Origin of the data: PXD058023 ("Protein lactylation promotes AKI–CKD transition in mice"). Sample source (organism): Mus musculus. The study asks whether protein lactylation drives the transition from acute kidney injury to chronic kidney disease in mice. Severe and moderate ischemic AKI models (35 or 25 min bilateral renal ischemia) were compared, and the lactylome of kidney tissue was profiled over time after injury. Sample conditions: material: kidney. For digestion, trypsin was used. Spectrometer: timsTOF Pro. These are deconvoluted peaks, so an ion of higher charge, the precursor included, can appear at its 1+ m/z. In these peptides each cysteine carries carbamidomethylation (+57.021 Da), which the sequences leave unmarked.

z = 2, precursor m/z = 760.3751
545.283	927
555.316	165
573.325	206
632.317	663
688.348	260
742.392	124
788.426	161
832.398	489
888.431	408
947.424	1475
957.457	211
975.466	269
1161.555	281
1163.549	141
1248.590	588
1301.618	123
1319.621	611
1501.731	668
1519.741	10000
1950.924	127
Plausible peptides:
- SLASK(hib)DAESPSWR (90%)
Modified residues: hydroxyisobutyrylation on K5
Error: +2.8 ppm
Bond coverage: 7 of 12
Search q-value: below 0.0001
Measured neutral mass: 1518.736 Da
Peak identities:
mz,ion
545.283,y4
555.316,b5-H2O
573.325,b5
632.317,y5
688.348,b6
832.398,y7
888.431,b8
947.424,y8
957.457,b9-H2O
975.466,b9
1161.555,y9
1248.590,y10
1301.618,y11-H2O
1319.621,y11
1519.741,precursor